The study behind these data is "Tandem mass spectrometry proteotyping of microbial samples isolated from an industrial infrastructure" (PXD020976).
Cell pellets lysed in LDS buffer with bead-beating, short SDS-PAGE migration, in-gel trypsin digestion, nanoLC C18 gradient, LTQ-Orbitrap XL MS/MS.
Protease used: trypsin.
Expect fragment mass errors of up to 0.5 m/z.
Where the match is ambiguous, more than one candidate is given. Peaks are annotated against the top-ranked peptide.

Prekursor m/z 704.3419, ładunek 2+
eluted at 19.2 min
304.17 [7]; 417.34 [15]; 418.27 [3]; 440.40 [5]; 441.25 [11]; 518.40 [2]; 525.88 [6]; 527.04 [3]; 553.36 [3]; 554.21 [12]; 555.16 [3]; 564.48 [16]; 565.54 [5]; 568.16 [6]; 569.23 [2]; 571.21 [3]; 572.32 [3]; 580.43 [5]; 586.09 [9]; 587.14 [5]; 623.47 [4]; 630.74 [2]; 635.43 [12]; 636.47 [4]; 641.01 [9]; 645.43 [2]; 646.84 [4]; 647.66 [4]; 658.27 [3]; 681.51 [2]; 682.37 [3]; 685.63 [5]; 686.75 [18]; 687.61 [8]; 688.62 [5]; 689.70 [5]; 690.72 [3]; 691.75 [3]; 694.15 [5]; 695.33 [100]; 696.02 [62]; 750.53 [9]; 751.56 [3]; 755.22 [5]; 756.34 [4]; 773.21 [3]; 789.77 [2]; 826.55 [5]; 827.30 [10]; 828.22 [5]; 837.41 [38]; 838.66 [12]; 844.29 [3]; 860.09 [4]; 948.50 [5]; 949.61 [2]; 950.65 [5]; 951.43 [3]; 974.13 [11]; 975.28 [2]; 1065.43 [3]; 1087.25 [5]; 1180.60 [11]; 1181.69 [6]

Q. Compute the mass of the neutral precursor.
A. It is 1406.669 Da, since (m/z − 1.00728) × 2 gives that value.

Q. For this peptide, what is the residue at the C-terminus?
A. Arginine, i.e. R.

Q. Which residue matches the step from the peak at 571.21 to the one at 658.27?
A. Gap 87.06: serine (S), residue mass 87.03.

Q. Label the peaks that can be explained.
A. y2 (304.17), y3 (417.34), y4 (564.48), y5 (635.43), y6 (750.53), y7 (837.41), y8 (950.65), y10 (1180.60), b5 (571.21), b6 (658.27), b8 (844.29), b4-NH3 (441.25), b5-H2O (553.36), b5-NH3 (554.21), b8-H2O (826.55), b8-NH3 (827.30), p-H2O^2 (695.33), y3+i (418.27), b5-NH3+i (555.16), y4+i (565.54), y5+i (636.47), y6+i (751.56), b8-NH3+i (828.22), y10+i (1181.69)

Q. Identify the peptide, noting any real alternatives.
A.
1. QVDDLSDAFIER 99%

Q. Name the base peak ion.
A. m/z: 695.33 | Ion: p-H2O^2 | Description: the whole peptide after loss of water

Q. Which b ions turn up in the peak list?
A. b5, b6 and b8.

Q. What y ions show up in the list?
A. y2, y3, y4, y5, y6, y7, y8 and y10.

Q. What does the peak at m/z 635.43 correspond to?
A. m/z 635.43 is assigned as y5, that is, the last 5 residues (AFIER), charge 1+.